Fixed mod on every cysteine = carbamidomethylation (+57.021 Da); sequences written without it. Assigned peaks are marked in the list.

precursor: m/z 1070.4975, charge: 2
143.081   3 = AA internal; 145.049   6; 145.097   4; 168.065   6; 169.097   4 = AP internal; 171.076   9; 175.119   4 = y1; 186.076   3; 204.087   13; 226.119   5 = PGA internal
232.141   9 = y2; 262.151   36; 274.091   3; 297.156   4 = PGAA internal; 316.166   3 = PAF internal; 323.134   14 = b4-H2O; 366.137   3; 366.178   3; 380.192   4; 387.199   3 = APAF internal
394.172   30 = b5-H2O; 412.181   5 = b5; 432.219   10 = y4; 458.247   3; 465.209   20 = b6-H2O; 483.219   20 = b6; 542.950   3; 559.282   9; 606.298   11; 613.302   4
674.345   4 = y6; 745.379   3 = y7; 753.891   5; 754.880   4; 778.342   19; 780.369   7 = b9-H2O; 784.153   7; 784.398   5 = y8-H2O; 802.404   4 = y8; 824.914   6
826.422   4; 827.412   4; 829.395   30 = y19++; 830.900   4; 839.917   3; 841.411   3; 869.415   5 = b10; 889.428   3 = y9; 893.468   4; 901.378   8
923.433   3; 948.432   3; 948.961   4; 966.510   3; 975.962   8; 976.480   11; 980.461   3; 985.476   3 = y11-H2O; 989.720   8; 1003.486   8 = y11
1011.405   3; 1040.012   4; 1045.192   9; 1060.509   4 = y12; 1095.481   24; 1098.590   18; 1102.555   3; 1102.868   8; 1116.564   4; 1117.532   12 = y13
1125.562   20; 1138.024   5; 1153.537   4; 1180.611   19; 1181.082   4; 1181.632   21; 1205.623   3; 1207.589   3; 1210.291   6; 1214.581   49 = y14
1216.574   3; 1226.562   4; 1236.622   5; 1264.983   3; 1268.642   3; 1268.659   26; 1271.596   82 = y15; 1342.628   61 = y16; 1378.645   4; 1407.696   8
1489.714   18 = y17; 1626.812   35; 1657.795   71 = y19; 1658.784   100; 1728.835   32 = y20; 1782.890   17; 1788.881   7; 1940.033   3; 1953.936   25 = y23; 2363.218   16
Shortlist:
* EGPGAAPAFAGPGGGGSGALEAEGR - very likely
Modifications: none | Molecular formula: C90H138N28O33 | Calculated mass: 2138.9981 Da | Error: -8.2 ppm | Intensity explained: 47% | Cleavages seen: 17 of 24 | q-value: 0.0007 | Source protein: Membrane-associated guanylate kinase, WW and PDZ domain-containing protein 2 (MAGI2, Q86UL8) | Residues: 1381-1405 | Organism: Homo sapiens | Observed mass: 2138.980 Da | Residues whose order the peaks leave open: E1-G2, P3-A5, P7-A8, L20-E21, A22-E23

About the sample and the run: Origin (species): Homo sapiens. Conditions of this sample: material: kidney glomeruli (laser-microdissected, FFPE biopsy); clinical group: membranous nephropathy. The protein sample was treated with trypsin for digestion. Data were collected on Q Exactive.